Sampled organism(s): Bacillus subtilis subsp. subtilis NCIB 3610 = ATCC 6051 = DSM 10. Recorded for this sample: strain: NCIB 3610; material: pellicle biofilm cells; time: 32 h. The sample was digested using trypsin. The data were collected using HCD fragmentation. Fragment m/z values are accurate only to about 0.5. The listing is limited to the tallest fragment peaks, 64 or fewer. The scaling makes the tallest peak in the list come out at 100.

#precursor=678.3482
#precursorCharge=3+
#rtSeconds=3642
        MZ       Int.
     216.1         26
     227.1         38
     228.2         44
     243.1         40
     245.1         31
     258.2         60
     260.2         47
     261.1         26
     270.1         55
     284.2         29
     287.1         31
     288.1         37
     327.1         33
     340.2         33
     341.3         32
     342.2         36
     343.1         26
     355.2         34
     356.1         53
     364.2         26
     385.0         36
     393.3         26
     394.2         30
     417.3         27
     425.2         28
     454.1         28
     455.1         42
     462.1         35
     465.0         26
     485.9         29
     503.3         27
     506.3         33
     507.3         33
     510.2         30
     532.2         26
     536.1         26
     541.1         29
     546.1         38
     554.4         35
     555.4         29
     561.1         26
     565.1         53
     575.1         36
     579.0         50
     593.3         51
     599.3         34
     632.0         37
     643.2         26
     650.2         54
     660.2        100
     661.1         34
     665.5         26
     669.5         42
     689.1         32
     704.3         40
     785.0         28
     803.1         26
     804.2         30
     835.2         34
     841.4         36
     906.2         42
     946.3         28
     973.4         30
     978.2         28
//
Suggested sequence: INQVVTWSQAAMEIWEK
Certainty: probable
Modifications: none
Share of listed intensity explained: 17%
Bonds covered: 9 of 16
Source protein: UPF0478 protein YtxG (ytxG, P40779)
Location: 115-131
Measured neutral mass: 2032.023 Da
Residues the ladder does not order: I1-Q3, V5-W7, Q9-A10, W15-K17
Marked peaks: b3 (356.1); b4 (455.1); y3 (462.1); b8(2+) (465.0); b5-H2O (536.1); y4 (575.1); b12(2+) (665.5); y5 (704.3); y6 (835.2); b7 (841.4); y7 (906.2)